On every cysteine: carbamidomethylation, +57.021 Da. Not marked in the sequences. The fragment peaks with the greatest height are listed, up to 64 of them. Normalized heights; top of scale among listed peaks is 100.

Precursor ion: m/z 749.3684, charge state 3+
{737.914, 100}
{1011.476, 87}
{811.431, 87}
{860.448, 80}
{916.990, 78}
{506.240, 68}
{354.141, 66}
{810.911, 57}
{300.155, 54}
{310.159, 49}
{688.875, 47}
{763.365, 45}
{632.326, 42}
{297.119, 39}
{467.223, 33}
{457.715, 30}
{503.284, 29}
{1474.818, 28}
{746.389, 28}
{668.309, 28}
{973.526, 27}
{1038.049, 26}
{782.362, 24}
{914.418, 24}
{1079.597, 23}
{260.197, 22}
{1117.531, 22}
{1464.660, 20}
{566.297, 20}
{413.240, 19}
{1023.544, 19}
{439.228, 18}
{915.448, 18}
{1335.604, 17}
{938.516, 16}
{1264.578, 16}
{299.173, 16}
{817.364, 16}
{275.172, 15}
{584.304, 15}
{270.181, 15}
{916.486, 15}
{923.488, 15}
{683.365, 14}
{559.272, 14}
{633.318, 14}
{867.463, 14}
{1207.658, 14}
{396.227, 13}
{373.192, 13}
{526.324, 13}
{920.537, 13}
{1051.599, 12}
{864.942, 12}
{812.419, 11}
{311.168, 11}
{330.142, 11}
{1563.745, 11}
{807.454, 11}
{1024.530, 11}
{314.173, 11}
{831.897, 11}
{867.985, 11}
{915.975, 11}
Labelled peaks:
260.197 y2
503.284 y4
632.326 y5
763.365 y6
1117.531 y7
559.272 y7++
1264.578 y8
1335.604 y9
668.309 y9++
1464.660 y10
1563.745 y11
782.362 y11++
831.897 y12++
584.304 b6
683.365 b7
297.119 b3-H2O
354.141 b4-H2O
467.223 b5-H2O
566.297 b6-H2O
270.181 internal GLV
299.173 internal QGL
300.155 internal VEA
Possible peptides:
  EGQGLVVVEAM[+15.9949]K[+226.0776]MENELK (90%)
Mods: oxidation on M11 and biotinylation on K12 | Molecular formula: C95H160N24O32S3 | Calculated monoisotopic mass: 2245.0793 Da | Mass error: +1.8 ppm | Intensity explained: 32% | Protein: Acetyl-CoA carboxylase biotin carboxyl carrier protein subunit (BHS09_05700, A0AAE6FWP3) | Residues: 124-141 | Taxon: Myxococcus xanthus | Order taken from the database: E1-V6, N15-E16, L17-K18

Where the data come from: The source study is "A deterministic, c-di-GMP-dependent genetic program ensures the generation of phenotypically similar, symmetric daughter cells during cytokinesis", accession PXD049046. Taxon: Myxococcus xanthus. Experimental condition: material: cells; treatment: biotin 100 µM and cephalexin 35 µg/ml; time: 4 h; medium: 1% CTT liquid medium; extract: streptavidin enrichment of biotinylated proteins, on-bead tryptic digest. The peptides result from digestion with trypsin. These are HCD spectra acquired on Orbitrap Exploris 480.